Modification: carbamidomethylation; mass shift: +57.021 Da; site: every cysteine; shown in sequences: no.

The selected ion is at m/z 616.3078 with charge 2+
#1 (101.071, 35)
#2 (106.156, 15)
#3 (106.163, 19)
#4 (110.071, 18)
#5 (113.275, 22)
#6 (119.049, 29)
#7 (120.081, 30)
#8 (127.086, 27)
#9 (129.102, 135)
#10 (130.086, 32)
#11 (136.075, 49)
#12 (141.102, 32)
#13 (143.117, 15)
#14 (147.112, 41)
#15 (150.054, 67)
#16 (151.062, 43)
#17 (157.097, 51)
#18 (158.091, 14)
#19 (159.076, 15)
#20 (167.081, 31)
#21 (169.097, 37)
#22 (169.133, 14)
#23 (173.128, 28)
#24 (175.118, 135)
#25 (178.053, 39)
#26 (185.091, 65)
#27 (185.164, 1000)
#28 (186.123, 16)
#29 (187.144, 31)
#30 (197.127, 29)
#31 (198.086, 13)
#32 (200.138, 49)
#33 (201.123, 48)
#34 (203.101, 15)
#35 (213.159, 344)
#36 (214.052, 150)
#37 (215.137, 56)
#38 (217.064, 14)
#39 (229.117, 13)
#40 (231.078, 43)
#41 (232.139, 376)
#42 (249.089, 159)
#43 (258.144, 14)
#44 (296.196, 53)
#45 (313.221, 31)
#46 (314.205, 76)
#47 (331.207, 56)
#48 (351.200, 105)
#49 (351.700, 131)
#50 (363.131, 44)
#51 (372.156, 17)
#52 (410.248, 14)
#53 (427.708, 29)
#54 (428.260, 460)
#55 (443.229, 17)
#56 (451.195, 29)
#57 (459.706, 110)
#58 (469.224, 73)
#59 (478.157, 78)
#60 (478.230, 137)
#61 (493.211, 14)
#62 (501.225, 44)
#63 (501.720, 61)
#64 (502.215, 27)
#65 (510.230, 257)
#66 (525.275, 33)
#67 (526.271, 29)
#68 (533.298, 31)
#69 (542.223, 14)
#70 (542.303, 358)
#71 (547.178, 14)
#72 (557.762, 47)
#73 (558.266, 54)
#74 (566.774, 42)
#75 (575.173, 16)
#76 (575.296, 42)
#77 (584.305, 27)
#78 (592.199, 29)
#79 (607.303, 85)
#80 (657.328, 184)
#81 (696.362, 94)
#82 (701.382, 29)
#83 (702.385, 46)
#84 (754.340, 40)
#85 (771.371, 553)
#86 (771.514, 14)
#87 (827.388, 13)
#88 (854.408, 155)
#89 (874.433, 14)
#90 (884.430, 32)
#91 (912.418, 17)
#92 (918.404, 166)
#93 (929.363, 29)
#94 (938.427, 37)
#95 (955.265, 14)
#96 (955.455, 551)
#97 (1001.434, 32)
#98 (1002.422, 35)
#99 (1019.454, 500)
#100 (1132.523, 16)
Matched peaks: [(129.102, "int(VG-CO)"), (157.097, "int(VG)"), (158.091, "y1-NH3"), (169.133, "int(PV-CO)"), (175.118, "y1"), (185.164, "a2"), (187.144, "int(IT-CO)"), (197.127, "int(PV)"), (213.159, "b2"), (215.137, "int(IT)"), (231.078, "int(TM[+15.9949]-H2O)"), (232.139, "y2"), (249.089, "int(TM[+15.9949])"), (296.196, "b3-H2O"), (314.205, "b3"), (331.207, "y3"), (363.131, "int(TM[+15.9949]N)"), (410.248, "y4-H2O"), (427.708, "y8-CH4SO(2+)"), (428.260, "y4"), (443.229, "b4-H2O"), (451.195, "y8-NH3(2+)"), (459.706, "y8(2+)"), (478.157, "int(TM[+15.9949]ND)"), (478.230, "y9-CH4SO(2+)"), (501.225, "y9-H2O(2+)"), (501.720, "y9-NH3(2+)"), (510.230, "y9(2+)"), (525.275, "y5-NH3"), (542.303, "y5"), (557.762, "y10-H2O(2+)"), (558.266, "y10-H2O(2+) 13C"), (566.774, "y10(2+)"), (584.305, "parent-CH4SO(2+)"), (607.303, "parent-H2O(2+)"), (657.328, "y6"), (754.340, "y7-NH3"), (771.371, "y7"), (854.408, "y8-CH4SO"), (918.404, "y8"), (955.455, "y9-CH4SO"), (1001.434, "y9-H2O"), (1002.422, "y9-NH3"), (1019.454, "y9")]
First choice: VITM[+15.9949]NDNPVGR (very strong)
Elemental formula: C50H86N16O18S; Monoisotopic mass: 1230.6027 Da; Bond coverage: 10 of 10; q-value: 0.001; From protein: Peroxiredoxin-4 (prdx4, Q555L5); Location: 200-210; Precursor neutral mass: 1230.601 Da; Stretches of unproven order: none

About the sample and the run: Species listed for the study: Dictyostelium discoideum and Salmonella enterica subsp. enterica serovar Typhimurium str. 14028S. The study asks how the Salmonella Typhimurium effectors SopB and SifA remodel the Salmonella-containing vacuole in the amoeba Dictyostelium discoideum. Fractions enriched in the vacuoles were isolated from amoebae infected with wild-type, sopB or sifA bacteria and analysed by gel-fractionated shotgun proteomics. Conditions of this sample: fraction: gel slice 6. Proteins were cut into peptides with trypsin. Measured on Q Exactive (HCD).